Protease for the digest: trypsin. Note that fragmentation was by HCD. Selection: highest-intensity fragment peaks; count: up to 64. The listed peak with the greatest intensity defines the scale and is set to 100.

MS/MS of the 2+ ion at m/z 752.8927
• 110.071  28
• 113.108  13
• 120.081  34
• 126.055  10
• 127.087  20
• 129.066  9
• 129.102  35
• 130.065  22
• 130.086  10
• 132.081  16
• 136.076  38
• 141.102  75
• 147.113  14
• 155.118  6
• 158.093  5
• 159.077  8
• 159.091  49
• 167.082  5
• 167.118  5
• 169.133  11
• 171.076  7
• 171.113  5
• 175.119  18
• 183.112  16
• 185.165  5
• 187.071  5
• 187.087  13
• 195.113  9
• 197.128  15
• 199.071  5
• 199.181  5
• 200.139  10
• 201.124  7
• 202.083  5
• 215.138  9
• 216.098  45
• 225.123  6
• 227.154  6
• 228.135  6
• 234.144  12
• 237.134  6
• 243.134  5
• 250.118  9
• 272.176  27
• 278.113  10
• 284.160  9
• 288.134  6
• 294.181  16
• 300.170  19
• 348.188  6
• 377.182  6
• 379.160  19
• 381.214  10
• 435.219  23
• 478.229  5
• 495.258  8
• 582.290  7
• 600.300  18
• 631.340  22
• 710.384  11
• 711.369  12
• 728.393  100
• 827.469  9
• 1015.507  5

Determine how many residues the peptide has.
Peptide length = 13 residues.

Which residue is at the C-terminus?
Lysine, symbol K.

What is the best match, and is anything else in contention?
IWTNYVPPVSNSK (very strong, 99%)

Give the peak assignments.
m/z 129.102: y1-H2O
m/z 130.086: y1-NH3
m/z 136.076: immonium Y
m/z 147.113: y1
m/z 159.091: immonium W
m/z 234.144: y2
m/z 272.176: a2
m/z 284.160: internal PVS
m/z 294.181: internal VPP
m/z 300.170: b2
m/z 348.188: y3
m/z 377.182: internal NYV
m/z 379.160: internal TNY
m/z 381.214: internal PPVS
m/z 435.219: y4
m/z 478.229: internal TNYV
m/z 495.258: internal PPVSN
m/z 582.290: internal PPVSNS
m/z 631.340: y6
m/z 710.384: y7-H2O
m/z 711.369: y7-NH3
m/z 728.393: y7
m/z 827.469: y8

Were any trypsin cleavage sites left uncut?
No, none.

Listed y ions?
y1, y2, y3, y4, y6, y7 and y8.

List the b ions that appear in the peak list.
b2.

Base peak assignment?
At m/z 728.393 the ion is y7, which denotes the last 7 residues (PPVSNSK), charge 1+.